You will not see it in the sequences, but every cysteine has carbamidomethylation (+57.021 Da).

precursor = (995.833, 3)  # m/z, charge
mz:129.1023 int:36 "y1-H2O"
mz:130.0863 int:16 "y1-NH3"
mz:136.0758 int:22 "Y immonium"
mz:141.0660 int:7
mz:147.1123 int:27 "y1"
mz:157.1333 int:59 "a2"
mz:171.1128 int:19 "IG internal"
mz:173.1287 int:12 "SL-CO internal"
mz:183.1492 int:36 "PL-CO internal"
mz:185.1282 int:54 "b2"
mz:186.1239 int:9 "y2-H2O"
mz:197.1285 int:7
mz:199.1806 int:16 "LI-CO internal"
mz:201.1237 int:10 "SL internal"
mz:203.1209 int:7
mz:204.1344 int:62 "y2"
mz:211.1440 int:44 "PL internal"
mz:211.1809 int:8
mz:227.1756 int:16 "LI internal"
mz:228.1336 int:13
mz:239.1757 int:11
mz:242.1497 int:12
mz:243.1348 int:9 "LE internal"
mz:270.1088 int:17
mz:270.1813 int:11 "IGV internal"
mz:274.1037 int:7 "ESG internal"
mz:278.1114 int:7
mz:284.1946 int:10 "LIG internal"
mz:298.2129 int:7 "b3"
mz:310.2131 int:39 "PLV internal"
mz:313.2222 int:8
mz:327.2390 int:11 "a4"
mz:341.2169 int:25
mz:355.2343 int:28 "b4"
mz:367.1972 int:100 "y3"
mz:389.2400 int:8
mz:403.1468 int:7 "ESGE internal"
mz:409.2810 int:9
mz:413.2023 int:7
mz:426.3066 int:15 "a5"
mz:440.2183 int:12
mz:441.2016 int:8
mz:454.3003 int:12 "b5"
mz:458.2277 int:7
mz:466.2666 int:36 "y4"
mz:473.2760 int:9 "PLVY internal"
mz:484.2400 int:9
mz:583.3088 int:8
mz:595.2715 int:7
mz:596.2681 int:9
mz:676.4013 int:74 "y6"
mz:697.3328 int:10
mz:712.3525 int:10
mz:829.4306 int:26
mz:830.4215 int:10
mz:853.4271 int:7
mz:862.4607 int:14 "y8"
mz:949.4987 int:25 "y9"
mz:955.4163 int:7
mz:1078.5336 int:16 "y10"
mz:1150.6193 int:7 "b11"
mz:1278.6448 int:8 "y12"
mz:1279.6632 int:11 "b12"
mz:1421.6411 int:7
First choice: ALIGVMVESHLEEGNQSLESGEPLVYGK
Assignment confidence: 99%
Modifications: none
Theoretical neutral mass: 2984.4801 Da
Matched intensity: 76%
From protein: Phospho-2-dehydro-3-deoxyheptonate aldolase (aroG, B4ESS9)
Taxon: Proteus mirabilis
Neutral mass: 2984.477 Da

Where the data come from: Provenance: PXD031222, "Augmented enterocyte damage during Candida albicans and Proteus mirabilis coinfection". The study covers Candida albicans and Proteus mirabilis HI4320. Experimental condition: strain: HI4320; medium: KBM cell culture medium; treatment: none (unconditioned medium); time: 5 h. Enzymatic digestion was performed using trypsin. The instrument was Q Exactive HF.